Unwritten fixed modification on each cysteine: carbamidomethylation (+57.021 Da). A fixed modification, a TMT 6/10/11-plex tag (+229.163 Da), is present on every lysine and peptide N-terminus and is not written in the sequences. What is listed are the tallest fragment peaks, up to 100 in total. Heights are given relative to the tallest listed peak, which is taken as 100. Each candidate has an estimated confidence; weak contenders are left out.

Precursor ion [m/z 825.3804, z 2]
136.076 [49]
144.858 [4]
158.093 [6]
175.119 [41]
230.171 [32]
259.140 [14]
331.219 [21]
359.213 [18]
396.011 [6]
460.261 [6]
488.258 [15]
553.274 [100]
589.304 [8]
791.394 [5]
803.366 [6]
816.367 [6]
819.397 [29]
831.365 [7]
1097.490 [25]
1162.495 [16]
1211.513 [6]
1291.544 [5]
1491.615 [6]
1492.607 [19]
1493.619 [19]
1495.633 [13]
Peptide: EETTEYDGGYTR
Reliability: near certain, 99%
Other possibilities: none
Mods: only the fixed ones; Error: +2.6 ppm; Matched intensity: 84%; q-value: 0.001; From protein: Ubiquitin-protein ligase E3A (Ube3a, O08759); Protein positions: 766-777; Stretches of unproven order: T4-E5, Y6-D7, G8-T11
Ions assigned:
m/z 175.119: y1
m/z 553.274: y5
m/z 831.365: y7
m/z 1162.495: y10
m/z 1291.544: y11
m/z 359.213: b1
m/z 488.258: b2
m/z 589.304: b3
m/z 819.397: b5
m/z 1097.490: b7
m/z 158.093: y1-NH3
m/z 259.140: y2-NH3
m/z 331.219: a1
m/z 460.261: a2
m/z 791.394: a5
m/z 816.367: parent-H2O++
m/z 136.076: immonium Y
m/z 230.171: intact tag

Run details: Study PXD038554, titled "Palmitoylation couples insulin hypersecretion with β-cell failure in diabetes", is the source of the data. Sample source (organism): Mus musculus. The study asks how the depalmitoylation enzyme APT1 (Lypla1) shapes insulin secretion and β-cell failure in diabetes. Palmitoylated proteins were enriched by acyl-resin assisted capture from pancreatic islets of APT1 global knockout mice and profiled by TMT-labelled proteomics to find APT1 substrates, leading to Scamp1. Protease: trypsin. Acquisition instrument: Q Exactive HF.